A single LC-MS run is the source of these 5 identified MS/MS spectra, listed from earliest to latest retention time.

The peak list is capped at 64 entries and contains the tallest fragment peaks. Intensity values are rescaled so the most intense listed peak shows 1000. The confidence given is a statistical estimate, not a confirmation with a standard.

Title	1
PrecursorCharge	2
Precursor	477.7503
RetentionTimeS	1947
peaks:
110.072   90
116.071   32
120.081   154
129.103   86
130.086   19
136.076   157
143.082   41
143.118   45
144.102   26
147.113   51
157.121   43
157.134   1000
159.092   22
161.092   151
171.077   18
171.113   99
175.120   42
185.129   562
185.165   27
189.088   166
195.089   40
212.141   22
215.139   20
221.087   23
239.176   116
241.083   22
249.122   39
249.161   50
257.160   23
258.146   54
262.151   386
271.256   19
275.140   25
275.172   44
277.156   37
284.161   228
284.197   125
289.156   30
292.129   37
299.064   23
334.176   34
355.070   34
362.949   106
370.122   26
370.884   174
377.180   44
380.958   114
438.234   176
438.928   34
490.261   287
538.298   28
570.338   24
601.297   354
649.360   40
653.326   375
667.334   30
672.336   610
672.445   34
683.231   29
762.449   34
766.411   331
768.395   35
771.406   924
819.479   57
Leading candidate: TSLYLDSR (confident, 99%)
Backbone bonds with an ion: 6 of 7
Fragment matches: y_1+ at 175.120, y_2+ at 262.151, y_3+ at 377.180, y_4+ at 490.261, y_5+ at 653.326, y_6+ at 766.411, b_2+ at 189.088, b_2-H2O+ at 171.077, b_3-H2O+ at 284.161, a_2+ at 161.092, imm(Y) at 136.076

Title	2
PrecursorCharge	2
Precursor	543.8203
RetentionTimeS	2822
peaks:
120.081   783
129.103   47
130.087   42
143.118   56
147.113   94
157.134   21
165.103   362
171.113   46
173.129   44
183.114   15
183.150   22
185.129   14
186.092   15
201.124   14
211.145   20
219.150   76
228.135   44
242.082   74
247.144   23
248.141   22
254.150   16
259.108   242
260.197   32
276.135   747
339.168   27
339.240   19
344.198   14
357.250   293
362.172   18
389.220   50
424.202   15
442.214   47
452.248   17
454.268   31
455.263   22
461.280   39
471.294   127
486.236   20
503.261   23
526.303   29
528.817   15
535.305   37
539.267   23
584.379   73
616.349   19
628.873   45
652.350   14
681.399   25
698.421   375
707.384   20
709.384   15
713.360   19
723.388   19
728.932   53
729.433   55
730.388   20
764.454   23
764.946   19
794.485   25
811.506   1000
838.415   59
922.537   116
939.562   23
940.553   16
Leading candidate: FQINLNPLK (confident, 99%)
Backbone bonds with an ion: 8 of 8
Fragment matches: y_1+ at 147.113, y_2+ at 260.197, y_3+ at 357.250, y_4+ at 471.294, y_5+ at 584.379, y_6+ at 698.421, y_7+ at 811.506, y_8+ at 939.562, b_2+ at 276.135, b_3+ at 389.220, b_4+ at 503.261, b_5+ at 616.349, b_6+ at 730.388, y_1-H2O+ at 129.103, y_1-NH3+ at 130.087, y_3-H2O+ at 339.240, y_4-NH3+ at 454.268, y_6-NH3+ at 681.399, y_7-NH3+ at 794.485, y_8-NH3+ at 922.537, b_2-NH3+ at 259.108, b_4-NH3+ at 486.236, b_6-NH3+ at 713.360, a_2+ at 248.141, p-NH3++ at 535.305, internal-PL-CO at 183.150, internal-PL at 211.145, internal-IN at 228.135, internal-INLN at 455.263, imm(F) at 120.081

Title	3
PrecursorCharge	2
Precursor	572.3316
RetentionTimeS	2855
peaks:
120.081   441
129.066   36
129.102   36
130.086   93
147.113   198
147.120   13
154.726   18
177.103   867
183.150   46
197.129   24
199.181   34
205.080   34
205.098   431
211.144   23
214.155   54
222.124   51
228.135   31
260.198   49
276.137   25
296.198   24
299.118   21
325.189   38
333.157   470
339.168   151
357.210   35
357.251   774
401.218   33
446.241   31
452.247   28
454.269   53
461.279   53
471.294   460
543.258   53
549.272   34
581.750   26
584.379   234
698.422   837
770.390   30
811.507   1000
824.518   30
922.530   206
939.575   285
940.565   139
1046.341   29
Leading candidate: GFQINLNPLK (confident, 99%)
Backbone bonds with an ion: 8 of 9
Fragment matches: y_1+ at 147.113, y_2+ at 260.198, y_3+ at 357.251, y_4+ at 471.294, y_5+ at 584.379, y_6+ at 698.422, y_7+ at 811.507, y_8+ at 939.575, b_2+ at 205.098, b_3+ at 333.157, b_4+ at 446.241, y_1-H2O+ at 129.102, y_1-NH3+ at 130.086, y_4-NH3+ at 454.269, b_5-NH3+ at 543.258, b_7-NH3+ at 770.390, a_2+ at 177.103, internal-PL-CO at 183.150, internal-PL at 211.144, internal-IN at 228.135, internal-FQ at 276.137, internal-LNP at 325.189, imm(F) at 120.081

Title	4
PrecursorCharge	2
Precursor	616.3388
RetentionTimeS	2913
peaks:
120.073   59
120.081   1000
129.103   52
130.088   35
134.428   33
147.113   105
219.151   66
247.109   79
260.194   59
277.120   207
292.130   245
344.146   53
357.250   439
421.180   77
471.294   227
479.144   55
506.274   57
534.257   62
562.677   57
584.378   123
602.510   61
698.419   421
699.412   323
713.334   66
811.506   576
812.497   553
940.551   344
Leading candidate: SGFQ(+0.98)INLNPLK (fairly confident, 95%)
Backbone bonds with an ion: 8 of 10
Fragment matches: y_1+ at 147.113, y_2+ at 260.194, y_3+ at 357.250, y_4+ at 471.294, y_5+ at 584.378, y_6+ at 698.419, y_7+ at 811.506, y_8+ at 940.551, b_3+ at 292.130, b_5+ at 534.257, y_1-H2O+ at 129.103, y_1-NH3+ at 130.088, internal-FQ(+0.98) at 277.120, imm(F) at 120.081

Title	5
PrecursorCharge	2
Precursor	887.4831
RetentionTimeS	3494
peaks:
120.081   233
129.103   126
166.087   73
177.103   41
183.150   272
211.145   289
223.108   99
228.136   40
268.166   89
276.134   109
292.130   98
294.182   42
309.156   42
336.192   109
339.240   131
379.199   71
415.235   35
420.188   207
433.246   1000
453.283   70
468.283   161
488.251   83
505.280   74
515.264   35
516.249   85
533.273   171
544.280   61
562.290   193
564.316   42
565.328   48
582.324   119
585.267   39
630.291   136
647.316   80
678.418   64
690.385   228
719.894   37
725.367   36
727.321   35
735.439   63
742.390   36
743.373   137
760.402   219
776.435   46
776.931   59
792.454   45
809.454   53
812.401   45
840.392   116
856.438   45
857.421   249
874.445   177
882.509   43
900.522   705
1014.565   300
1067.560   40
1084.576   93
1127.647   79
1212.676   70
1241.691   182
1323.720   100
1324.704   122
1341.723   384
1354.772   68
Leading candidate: SGFQINLNPLKEPLGF (confident, 99%)
Backbone bonds with an ion: 12 of 15
Fragment matches: y_1+ at 166.087, y_2+ at 223.108, y_3+ at 336.192, y_4+ at 433.246, y_5+ at 562.290, y_6+ at 690.385, y_8+ at 900.522, y_9+ at 1014.565, y_10+ at 1127.647, y_11+ at 1241.691, y_12+ at 1354.772, b_3+ at 292.130, b_4+ at 420.188, b_5+ at 533.273, b_6+ at 647.316, b_7+ at 760.402, b_8+ at 874.445, b_10+ at 1084.576, b_11+ at 1212.676, b_12+ at 1341.723, b_13++ at 719.894, b_14++ at 776.435, y_4-H2O+ at 415.235, y_5-H2O+ at 544.280, y_8-H2O+ at 882.509, b_5-H2O+ at 515.264, b_5-NH3+ at 516.249, b_6-NH3+ at 630.291, b_7-H2O+ at 742.390, b_7-NH3+ at 743.373, b_8-H2O+ at 856.438, b_8-NH3+ at 857.421, b_10-NH3+ at 1067.560, b_12-H2O+ at 1323.720, b_12-NH3+ at 1324.704, a_5+ at 505.280, internal-PL-CO at 183.150, internal-PL at 211.145, internal-IN at 228.136, internal-PLG at 268.166, internal-FQ at 276.134, internal-PLK at 339.240, internal-NPLK at 453.283, internal-PLKE at 468.283, internal-PLKEPL at 678.418, imm(F) at 120.081, b_14++ iso1 at 776.931

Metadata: Organism(s): Homo sapiens. Note that fragmentation was by HCD.